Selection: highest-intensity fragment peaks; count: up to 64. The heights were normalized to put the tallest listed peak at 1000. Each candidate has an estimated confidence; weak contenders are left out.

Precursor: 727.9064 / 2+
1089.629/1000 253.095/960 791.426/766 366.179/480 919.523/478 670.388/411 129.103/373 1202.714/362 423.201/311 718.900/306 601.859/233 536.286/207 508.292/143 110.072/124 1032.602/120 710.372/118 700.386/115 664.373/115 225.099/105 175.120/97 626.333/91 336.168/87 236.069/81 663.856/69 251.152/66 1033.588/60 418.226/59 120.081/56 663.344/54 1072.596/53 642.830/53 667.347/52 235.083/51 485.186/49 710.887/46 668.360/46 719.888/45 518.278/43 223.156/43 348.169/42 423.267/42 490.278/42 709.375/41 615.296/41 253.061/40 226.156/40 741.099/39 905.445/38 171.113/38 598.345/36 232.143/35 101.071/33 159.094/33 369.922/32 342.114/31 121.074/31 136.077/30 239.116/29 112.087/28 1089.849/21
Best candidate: DHLGIKPLYWGR
Estimated confidence: 99%
Mods: none
Chemical formula: C69H103N19O16
Monoisotopic mass: 1453.7830 Da
Precursor mass error: +10.5 ppm
Bonds covered: 9 of 11
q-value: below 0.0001
Neutral mass: 1453.798 Da
What each peak is: 110.072 is H immonium; 112.087 is R-NH3 immonium; 136.077 is Y immonium; 159.094 is W immonium; 171.113 is int. LG; 175.120 is y1; 223.156 is int. HL-CO; 225.099 is a2; 226.156 is int. KP; 232.143 is y2; 235.083 is b2-H2O; 251.152 is int. HL; 253.095 is b2; 348.169 is b3-H2O; 366.179 is b3; 418.226 is y3; 423.201 is b4; 508.292 is y8-NH3^2; 518.278 is b5-H2O; 536.286 is b5; 601.859 is y10^2; 670.388 is y11^2; 718.900 is precursor-H2O^2; 791.426 is y6; 919.523 is y7; 1032.602 is y8; 1072.596 is y9-NH3; 1089.629 is y9; 1202.714 is y10

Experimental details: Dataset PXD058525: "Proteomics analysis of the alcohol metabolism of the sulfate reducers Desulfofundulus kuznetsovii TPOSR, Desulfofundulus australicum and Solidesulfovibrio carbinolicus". Sample conditions: material: cells; genotype: wild type; treatment: electron donor: ethanol; dose: 20 mM; medium: sulfate basal medium with cobalt and vitamin B12; time: mid-exponential phase. Peptides were produced with trypsin as the protease. Tandem mass spectra were obtained on Orbitrap Exploris 480 by means of HCD fragmentation.